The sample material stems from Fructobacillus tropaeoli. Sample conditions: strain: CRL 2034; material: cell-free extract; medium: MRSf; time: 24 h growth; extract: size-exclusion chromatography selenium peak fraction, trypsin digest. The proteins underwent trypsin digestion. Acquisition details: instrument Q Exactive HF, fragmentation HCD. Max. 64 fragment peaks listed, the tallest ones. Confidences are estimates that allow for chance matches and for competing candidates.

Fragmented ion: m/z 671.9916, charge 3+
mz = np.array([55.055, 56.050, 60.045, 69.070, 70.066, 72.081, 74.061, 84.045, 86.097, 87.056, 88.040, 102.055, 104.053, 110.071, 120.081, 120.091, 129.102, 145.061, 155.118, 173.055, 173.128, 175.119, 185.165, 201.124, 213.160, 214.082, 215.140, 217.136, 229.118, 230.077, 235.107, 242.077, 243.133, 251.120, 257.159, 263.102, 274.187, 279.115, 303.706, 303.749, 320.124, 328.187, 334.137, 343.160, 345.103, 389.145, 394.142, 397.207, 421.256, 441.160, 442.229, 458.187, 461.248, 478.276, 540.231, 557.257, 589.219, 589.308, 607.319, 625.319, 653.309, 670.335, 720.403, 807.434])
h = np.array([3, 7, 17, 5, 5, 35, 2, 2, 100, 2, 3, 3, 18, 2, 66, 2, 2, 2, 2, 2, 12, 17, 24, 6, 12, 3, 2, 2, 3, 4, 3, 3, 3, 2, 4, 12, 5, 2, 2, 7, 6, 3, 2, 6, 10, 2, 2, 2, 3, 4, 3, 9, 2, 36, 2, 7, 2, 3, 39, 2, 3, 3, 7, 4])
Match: VLDNDLMFDGSSIEGFVR
How sure: secure, 99%
Could also be: nothing close
Modifications: none
Mass error: +0.8 ppm
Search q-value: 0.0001
Source protein: Glutamine synthetase (FTRO_0021440, A0A3F3GY18)
Protein positions: 47-64
Species: Fructobacillus tropaeoli
Observed mass: 2012.953 Da
Order not fixed by the main ion series: V1-L2, M7-S11
Fragment annotation: y1+ 175.119, y2+ 274.187, y3+ 421.256, y4+ 478.276, y5+ 607.319, y6+ 720.403, y7+ 807.434, b2+ 213.160, b3+ 328.187, b4+ 442.229, b5+ 557.257, b6+ 670.335, y2-NH3+ 257.159, y4-NH3+ 461.248, y5-H2O+ 589.308, b5-NH3+ 540.231, b6-NH3+ 653.309, a2+ 185.165, int GS 145.061, int DG 173.055, int SI-CO 173.128, int SI 201.124, int IE-CO 215.140, int LD 229.118, int DN 230.077, int FD-CO 235.107, int IE 243.133, int MF-CO 251.120, int FD 263.102, int MF 279.115, int FDG 320.124, int EGF 334.137, int LDN 343.160, int DND 345.103, int MFD 394.142, int LDND 458.187, S immonium 60.045, V immonium 72.081, E-H2O immonium 84.045, L/I immonium 86.097, N immonium 87.056, D immonium 88.040, E immonium 102.055, M immonium 104.053, F immonium 120.081